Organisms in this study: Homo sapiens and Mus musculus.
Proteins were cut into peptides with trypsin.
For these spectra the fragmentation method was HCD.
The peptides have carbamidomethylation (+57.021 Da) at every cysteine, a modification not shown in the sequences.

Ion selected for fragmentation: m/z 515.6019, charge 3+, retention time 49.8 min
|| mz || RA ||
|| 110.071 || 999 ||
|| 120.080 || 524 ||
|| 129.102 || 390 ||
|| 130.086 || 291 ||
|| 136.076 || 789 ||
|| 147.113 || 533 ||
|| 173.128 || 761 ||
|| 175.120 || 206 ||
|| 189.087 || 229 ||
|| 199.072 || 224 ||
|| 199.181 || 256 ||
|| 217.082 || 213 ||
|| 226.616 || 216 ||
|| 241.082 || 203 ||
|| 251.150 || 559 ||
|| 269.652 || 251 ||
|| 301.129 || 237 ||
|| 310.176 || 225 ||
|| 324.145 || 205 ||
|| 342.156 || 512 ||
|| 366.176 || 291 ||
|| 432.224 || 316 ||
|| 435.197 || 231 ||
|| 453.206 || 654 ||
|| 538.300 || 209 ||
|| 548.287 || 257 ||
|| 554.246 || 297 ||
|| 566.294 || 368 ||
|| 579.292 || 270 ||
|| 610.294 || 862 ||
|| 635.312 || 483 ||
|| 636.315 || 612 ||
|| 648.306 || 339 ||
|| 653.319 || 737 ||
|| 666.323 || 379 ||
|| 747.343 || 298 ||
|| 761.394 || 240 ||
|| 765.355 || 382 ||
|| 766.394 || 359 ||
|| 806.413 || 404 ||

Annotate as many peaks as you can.
m/z 147.113: y1
m/z 310.176: y2
m/z 554.246: y4
m/z 653.319: y5
m/z 766.394: y6
m/z 579.292: b6
m/z 666.323: b7
m/z 129.102: y1-H2O
m/z 130.086: y1-NH3
m/z 635.312: y5-H2O
m/z 648.306: b7-H2O
m/z 761.394: b8-H2O
m/z 110.071: Imm-H
m/z 136.076: Imm-Y

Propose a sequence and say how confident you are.
AGHEALSIIVDEYK (very high)

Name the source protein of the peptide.
Coiled-coil domain-containing protein 91 (CCDC91, Q7Z6B0, Homo sapiens), residues 205 to 218; the same sequence is also encoded elsewhere (other genes: 1).